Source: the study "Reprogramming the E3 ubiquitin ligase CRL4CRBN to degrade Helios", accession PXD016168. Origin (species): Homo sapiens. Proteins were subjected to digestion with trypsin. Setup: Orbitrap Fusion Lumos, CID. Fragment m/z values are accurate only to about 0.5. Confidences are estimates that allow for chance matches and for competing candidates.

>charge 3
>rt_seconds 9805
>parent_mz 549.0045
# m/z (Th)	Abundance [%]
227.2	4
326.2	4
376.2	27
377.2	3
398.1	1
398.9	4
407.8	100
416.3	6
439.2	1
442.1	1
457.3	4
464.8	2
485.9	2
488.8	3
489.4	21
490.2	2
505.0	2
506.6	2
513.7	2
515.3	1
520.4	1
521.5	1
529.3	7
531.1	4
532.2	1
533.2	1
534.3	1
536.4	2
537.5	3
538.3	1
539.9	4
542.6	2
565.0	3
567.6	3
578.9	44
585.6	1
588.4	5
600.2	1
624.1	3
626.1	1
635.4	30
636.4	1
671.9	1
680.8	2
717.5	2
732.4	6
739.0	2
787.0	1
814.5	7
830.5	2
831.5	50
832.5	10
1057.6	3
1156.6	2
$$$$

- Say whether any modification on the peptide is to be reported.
  Yes; a TMT 6/10/11-plex tag on the N-terminus and a TMT 6/10/11-plex tag on K10.

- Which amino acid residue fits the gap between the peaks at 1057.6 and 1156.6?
  The match is valine (V): gap 99.0, residue mass 99.1.

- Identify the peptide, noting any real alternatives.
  {"(tmt)-LYPEVPEVLK(tmt)": "firm"}

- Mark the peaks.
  {"376.2": "y1", "377.2": "y1 M+1", "398.9": "y5-H2O^2", "407.8": "y5^2", "416.3": "b5^2", "457.3": "y6^2", "489.4": "y2", "490.2": "y2 M+1", "529.3": "b7^2", "578.9": "b8^2", "588.4": "y3", "635.4": "b9^2", "717.5": "y4", "732.4": "b4", "814.5": "y5", "831.5": "b5", "832.5": "b5 M+1", "1057.6": "b7", "1156.6": "b8"}

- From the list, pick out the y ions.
  y1, y2, y3, y4, y5 and y6.